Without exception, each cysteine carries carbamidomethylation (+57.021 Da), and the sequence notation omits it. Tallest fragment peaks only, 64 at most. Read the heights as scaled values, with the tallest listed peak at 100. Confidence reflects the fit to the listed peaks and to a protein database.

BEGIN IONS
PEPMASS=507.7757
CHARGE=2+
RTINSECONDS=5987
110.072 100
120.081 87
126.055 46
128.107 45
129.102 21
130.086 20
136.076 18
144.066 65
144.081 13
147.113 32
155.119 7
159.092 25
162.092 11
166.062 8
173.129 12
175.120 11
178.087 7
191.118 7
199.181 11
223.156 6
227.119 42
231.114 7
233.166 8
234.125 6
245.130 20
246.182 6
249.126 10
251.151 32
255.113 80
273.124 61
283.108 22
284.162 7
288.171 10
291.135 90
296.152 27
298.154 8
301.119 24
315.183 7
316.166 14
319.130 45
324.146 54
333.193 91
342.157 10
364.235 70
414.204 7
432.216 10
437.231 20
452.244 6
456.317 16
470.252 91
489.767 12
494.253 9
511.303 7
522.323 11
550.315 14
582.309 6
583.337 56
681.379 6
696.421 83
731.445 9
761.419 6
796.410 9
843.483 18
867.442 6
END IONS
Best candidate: [Acetyl]-EFLIHWK [favoured]
Measured neutral mass: 1013.537 Da
Peak annotations: 110.07 imm H | 333.19 y2+ | 470.25 y3+ | 291.14 a2+ | 120.08 imm F | 696.42 y5+ | 364.24 internal LIH | 144.07 a1+ | 583.34 y4+ | 324.15 internal HW | 319.13 b2+ | 147.11 y1+ | 251.15 internal IH | 296.15 internal HW-CO | 159.09 imm W | 301.12 b2-H2O+ | 129.10 y1-H2O+ | 437.23 internal IHW | 130.09 y1-NH3+ | 843.48 y6+ | 550.32 internal LIHW | 316.17 y2-NH3+ | 432.22 b3+ | 414.20 b3-H2O+ | 511.30 internal FLIH | 315.18 y2-H2O+ | 452.24 y3-H2O+ | 223.16 internal IH-CO

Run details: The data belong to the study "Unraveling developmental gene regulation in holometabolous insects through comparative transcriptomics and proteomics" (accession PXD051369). Origin (species): Bombyx mori. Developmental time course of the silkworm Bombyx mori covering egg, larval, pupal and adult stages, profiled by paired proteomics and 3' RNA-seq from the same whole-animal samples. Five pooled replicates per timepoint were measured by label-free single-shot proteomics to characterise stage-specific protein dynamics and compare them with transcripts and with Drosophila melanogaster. Sample details: material: whole animal; time: pupa, day 3 post-pupation; stage: pupa. Proteins were digested with trypsin. MS/MS on Orbitrap Exploris 480, fragmentation by HCD.